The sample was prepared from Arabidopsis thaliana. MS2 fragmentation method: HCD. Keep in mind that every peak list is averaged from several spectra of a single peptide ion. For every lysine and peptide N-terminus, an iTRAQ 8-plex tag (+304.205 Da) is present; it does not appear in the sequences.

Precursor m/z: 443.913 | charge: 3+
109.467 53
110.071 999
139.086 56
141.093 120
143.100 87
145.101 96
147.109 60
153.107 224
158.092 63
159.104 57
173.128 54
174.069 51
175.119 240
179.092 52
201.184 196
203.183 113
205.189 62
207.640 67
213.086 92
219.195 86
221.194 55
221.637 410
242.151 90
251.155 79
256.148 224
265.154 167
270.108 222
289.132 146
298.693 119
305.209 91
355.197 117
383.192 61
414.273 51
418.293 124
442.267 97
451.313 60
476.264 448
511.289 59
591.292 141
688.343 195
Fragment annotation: 175.12 y1 +R | 476.26 y4 +GLM | 591.29 y5 +D | 688.34 y6 +P | 442.27 b1 +H | 221.64 b1 2+ | 265.15 b2 2+ +S | 158.09 y1-NH3 | 289.13 y2-NH3 | 511.29 b2-H2O | 256.15 b2-H2O 2+ | 414.27 a1 | 213.09 int PD | 270.11 int PDG | 383.19 int LPDG | 110.07 immonium H | 305.21 cleaved tag
Leading candidate: HSLPDGLMR
Certainty: very strong
Elemental formula: C50[13C]7H96N17[15N]O16S; Calculated monoisotopic mass: 1328.7178 Da; Share of listed intensity explained: 64%